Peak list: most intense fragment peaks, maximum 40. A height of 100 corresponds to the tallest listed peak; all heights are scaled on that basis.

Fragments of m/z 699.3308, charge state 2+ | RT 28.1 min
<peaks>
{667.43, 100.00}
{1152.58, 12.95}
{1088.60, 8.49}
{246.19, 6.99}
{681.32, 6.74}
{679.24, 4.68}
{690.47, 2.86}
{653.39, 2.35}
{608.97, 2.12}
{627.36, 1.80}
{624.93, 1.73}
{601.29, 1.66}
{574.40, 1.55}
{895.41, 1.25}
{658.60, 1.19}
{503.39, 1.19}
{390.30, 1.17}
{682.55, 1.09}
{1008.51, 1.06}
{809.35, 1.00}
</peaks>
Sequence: [+229.1629]-C[+57.0215]IAGM[+15.9949]C[+57.0215]VDAR (very likely)
Modified residues: a TMT 6/10/11-plex tag on the N-terminus, carbamidomethylation on C1, oxidation on M5 and carbamidomethylation on C6
Monoisotopic mass: 1396.6464 Da
Error: +0.5 ppm
Intensity explained: 17%
Bond coverage: 4 of 9
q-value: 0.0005
From protein: E3 ubiquitin-protein ligase TRIM32 (TRIM32, Q13049)
Position in protein: 577-586
Taxon: Homo sapiens
Observed mass: 1396.647 Da
Peak labels: y2 246.19 | b1 390.30 | b2 503.39 | b3 574.40 | b8 1152.58 | parent-H2O^2+ 690.47

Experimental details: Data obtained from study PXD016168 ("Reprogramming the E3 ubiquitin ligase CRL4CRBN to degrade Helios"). The origin of the sample is Homo sapiens. Sample details: run type: fraction series; strain: Jurkat; material: cells; health: T-cell acute lymphoblastic leukemia cell line; time: 4 hours; tmt channels: vehicle (DMSO) x3, ALV1 1 µM, ALV2 1 µM; fraction: 24. Proteins were digested with trypsin. Measured on Orbitrap Fusion Lumos (CID). Fragments were measured at unit resolution, so match them within 0.5 m/z.